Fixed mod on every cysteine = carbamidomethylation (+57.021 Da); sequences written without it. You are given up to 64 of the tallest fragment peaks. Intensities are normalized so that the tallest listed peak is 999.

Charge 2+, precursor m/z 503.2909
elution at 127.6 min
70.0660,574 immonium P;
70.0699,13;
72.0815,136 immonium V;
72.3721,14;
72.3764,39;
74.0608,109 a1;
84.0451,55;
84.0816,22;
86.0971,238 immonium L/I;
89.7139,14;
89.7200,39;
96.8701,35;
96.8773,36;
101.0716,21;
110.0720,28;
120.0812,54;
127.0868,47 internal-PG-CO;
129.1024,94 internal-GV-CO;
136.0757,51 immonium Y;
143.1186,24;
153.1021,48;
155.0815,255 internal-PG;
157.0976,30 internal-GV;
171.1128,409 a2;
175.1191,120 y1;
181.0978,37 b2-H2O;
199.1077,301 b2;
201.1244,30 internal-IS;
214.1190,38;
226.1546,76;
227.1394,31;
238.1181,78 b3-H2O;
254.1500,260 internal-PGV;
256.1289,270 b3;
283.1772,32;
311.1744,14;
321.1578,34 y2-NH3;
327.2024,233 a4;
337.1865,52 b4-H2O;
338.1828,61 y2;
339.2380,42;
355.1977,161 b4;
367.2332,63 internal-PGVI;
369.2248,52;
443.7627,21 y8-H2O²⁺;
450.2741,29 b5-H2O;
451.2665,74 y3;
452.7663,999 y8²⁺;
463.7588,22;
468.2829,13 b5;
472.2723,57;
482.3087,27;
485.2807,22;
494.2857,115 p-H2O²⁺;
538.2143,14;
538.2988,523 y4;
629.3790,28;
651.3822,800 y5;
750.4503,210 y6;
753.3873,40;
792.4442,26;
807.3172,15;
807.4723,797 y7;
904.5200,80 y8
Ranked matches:
- TPGVISLYR | firm
Modified residues: none
Chemical formula: C46H76N12O13
Monoisotopic mass: 1004.5655 Da
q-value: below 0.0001
Observed mass: 1004.567 Da

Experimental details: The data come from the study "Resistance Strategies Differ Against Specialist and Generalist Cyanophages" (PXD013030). Sample conditions: organism: Synechococcus; treatment: cyanophage infection. Proteins were digested with trypsin. Acquisition: HCD on Q Exactive.